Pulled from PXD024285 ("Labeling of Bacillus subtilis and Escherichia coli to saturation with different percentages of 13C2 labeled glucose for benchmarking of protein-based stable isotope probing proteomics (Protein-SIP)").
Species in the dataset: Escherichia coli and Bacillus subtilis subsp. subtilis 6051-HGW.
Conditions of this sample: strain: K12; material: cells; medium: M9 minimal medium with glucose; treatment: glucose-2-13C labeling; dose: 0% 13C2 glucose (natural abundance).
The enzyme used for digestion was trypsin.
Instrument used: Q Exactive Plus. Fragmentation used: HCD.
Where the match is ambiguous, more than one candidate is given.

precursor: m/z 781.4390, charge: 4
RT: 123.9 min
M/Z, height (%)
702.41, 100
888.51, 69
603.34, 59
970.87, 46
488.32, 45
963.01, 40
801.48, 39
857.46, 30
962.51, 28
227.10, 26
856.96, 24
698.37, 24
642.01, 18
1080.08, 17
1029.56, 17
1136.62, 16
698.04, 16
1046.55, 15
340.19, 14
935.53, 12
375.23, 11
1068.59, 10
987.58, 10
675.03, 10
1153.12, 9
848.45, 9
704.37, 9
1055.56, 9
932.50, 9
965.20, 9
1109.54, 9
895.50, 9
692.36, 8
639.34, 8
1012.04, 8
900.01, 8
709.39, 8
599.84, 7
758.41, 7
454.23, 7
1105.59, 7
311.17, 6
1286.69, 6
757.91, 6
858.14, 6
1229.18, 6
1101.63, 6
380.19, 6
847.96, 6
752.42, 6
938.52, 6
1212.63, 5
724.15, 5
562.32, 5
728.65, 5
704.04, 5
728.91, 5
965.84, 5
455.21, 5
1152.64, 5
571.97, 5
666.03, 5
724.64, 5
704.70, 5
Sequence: VLPELNGKLTGMAFRVPTPNVSVVDLTVR
How sure: secure
Modifications: none
Theoretical neutral mass: 3121.7322 Da
Bond coverage: 18 of 28
From protein: Glyceraldehyde-3-phosphate dehydrogenase A (gapA, P0A9B4)
Organism: Escherichia coli
Neutral mass: 3121.727 Da
Annotated peaks: 227.10 (internal PE); 311.17 (internal PNV); 340.19 (internal LPE); 375.23 (y3); 454.23 (internal PELN); 488.32 (y4); 599.84 (y11 2+); 603.34 (y5); 639.34 (internal PELNGK); 702.41 (y6); 801.48 (y7); 888.51 (y8); 895.50 (y25 3+); 900.01 (y16 2+); 935.53 (y17 2+); 938.52 (y26 3+); 970.87 (y27 3+); 987.58 (y9); 1029.56 (y19 2+); 1068.59 (b20 2+); 1080.08 (y20 2+); 1101.63 (y10); 1136.62 (y21 2+); 1153.12 (b22-NH3 2+); 1229.18 (y23 2+)